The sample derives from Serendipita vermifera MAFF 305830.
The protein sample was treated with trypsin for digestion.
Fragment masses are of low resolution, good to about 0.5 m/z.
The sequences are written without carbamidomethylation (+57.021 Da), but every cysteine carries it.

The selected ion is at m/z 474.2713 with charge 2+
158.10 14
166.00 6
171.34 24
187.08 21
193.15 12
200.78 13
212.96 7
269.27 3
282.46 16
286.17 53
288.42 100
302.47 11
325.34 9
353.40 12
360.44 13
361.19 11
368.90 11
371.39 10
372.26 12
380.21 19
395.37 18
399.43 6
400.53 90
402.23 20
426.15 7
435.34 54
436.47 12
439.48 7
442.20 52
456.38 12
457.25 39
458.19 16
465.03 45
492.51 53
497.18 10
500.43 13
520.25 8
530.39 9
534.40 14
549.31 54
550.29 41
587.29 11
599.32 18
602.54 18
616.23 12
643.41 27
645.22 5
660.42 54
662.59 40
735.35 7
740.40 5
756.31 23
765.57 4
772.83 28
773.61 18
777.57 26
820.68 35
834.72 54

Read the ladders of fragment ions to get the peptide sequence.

At charge 2+, a precursor m/z of 474.2713 gives a neutral mass of 946.528 Da.

y ladder as read from the C-terminus, with water plus a proton (19.018) as the base:
y2 288.42: +269.40 = a mass that would fit L/I + R
y3 435.34: +146.92 = F
y4 549.31: +113.97 = N
y5 662.59: +113.28 = L/I
y6 777.57: +114.98 = D
y7 834.72: +57.15 = G
Final y -> MH+: 112.82 = L/I

Start at 1.007 (a proton) and follow the b series from the N-terminus:
b2 171.34: +170.33 = a mass that would fit A + V, or G + L/I
b3 286.17: +114.83 = D
b4 399.43: +113.26 = L/I
b6 660.42: +260.99 = a mass that would fit C(+57.02) + T, or F + N, or M(+15.99) + N
Last b ion to whole peptide (MH+, less water): 269.10 = a mass that would fit L/I + R

What the steps support is LGDLNF{269.40}; they leave the rest open. Leu and Ile weigh the same, so both are written L.

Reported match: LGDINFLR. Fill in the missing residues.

269.40 Da is LR, whose residues add up to 269.185.
Whole peptide: calculated 946.524 Da, measured 946.528.

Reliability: 99%
Peak annotations: 288.42 -> y2 | 435.34 -> y3 | 549.31 -> y4 | 660.42 -> b6 | 834.72 -> y7 | 286.17 -> b3 | 465.03 -> precursor-H2O²⁺ | 662.59 -> y5 | 643.41 -> b6-NH3 | 777.57 -> y6 | 171.34 -> b2 | 436.47 -> y3 isotope | 399.43 -> b4 | 269.27 -> b3-NH3